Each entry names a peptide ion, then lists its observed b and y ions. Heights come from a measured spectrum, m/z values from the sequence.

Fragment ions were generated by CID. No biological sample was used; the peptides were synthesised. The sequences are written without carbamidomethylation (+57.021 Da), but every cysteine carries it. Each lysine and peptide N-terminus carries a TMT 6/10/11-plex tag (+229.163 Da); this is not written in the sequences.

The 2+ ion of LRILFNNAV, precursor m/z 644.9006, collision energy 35
343.254 4 <b1>
363.265 4 <b4++>
436.800 6 <b5++>
493.821 30 <b6++>
499.355 7 <b2>
550.843 100 <b7++>
564.278 7 <y5>
586.361 80 <b8++>
612.439 4 <b3>
725.523 13 <b4>
872.592 11 <b5>
946.547 6 <y8>
986.635 11 <b6>
1100.678 7 <b7>
1171.715 2 <b8>

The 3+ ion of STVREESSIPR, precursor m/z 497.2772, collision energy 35
175.119 24 <y1>
236.648 2 <y4++>
272.172 37 <y2>
317.202 4 <b1>
337.213 28 <b4++>
344.685 1 <y6++>
385.256 18 <y3>
401.735 21 <b5++>
409.206 3 <y7++>
418.250 29 <b2>
466.256 61 <b6++>
472.288 42 <y4>
487.257 48 <y8++>
509.772 7 <b7++>
517.318 29 <b3>
536.791 7 <y9++>
553.288 75 <b8++>
559.320 76 <y5>
587.315 14 <y10++>
609.830 100 <b9++>
658.356 49 <b10++>
673.419 4 <b4>
688.362 19 <y6>
802.462 1 <b5>
817.405 19 <y7>
1105.569 5 <b8>
1218.653 1 <b9>

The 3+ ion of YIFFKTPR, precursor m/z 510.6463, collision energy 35
175.119 10 <y1>
272.172 10 <y2>
365.742 10 <y4++>
373.219 6 <y3>
393.234 35 <b1>
439.276 8 <y5++>
506.318 2 <b2>
512.811 4 <y6++>
569.353 27 <y7++>
579.360 65 <b5++>
629.884 100 <b6++>
653.386 23 <b3>
678.410 38 <b7++>
730.477 2 <y4>
800.454 6 <b4>
877.546 2 <y5>
1024.614 2 <y6>

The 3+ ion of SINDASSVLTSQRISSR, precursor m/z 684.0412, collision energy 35
317.202 6 <b1>
349.183 6 <y3>
417.233 6 <y7++>
462.267 12 <y4>
573.833 12 <y10++>
617.349 6 <y11++>
618.368 12 <y5>
659.356 69 <b4>
660.865 19 <y12++>
696.384 100 <y13++>
730.393 6 <b5>
794.928 19 <b13++>
810.919 12 <y15++>
817.425 19 <b6>
867.461 19 <y16++>
894.986 12 <b15++>
904.457 6 <b7>
938.502 44 <b16++>
1003.526 12 <b8>